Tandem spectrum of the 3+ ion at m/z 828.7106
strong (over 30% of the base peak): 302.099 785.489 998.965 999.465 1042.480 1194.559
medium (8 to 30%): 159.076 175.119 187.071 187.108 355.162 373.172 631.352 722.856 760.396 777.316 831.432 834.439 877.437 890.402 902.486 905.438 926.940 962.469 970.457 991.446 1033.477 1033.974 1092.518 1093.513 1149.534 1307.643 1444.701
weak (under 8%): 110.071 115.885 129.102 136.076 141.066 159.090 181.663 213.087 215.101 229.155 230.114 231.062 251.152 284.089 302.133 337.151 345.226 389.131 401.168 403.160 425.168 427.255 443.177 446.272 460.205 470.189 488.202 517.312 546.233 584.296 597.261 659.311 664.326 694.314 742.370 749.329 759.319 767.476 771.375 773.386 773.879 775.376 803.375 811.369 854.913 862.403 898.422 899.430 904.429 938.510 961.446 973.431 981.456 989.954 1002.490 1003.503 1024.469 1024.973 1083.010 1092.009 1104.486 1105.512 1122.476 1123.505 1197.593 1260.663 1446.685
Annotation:
110.071 imm(H)
136.076 imm(Y)
159.076 a2
175.119 y1
187.071 b2
187.108 internal VS
215.101 internal DV
230.114 internal ATG
231.062 internal DD
251.152 internal HL
284.089 b3-H2O
302.099 b3
302.133 internal DVS
345.226 y3
373.172 a4
401.168 b4
446.272 y4
460.205 a5
470.189 b5-H2O
488.202 b5
517.312 y5
631.352 y6
722.856 y13^2+
760.396 y7
773.386 y14^2+
831.432 y8
854.913 y15^2+
898.422 y16^2+
926.940 y17^2+
961.446 y18-H2O^2+
962.469 y9
970.457 y18^2+
989.954 y19-H2O^2+
998.965 y19^2+
999.465 y19^2+ 13C
1033.477 y20-H2O^2+
1033.974 y20-NH3^2+
1042.480 y20^2+
1083.010 y21-H2O^2+
1092.009 y21^2+
1092.518 y21^2+ 13C
1093.513 y10
1149.534 y22^2+
1194.559 y11
1307.643 y12
1444.701 y13
Possible sequences:
* ADDVSGSGSYTHLTMMAENATGLR - 0.99
Modified residues: none
Calculated monoisotopic mass: 2483.1057 Da
Share of listed intensity explained: 71%
Bonds covered: 21 of 23
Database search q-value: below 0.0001
Protein: DNA polymerase III subunit alpha (dnaE1, P9WNT7)
Protein's organism: Mycobacterium tuberculosis
Measured neutral mass: 2483.110 Da

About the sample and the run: The origin of the sample is Mycobacterium tuberculosis H37Rv. Proteins were proteolysed with trypsin. Tandem mass spectra were obtained on Orbitrap Eclipse.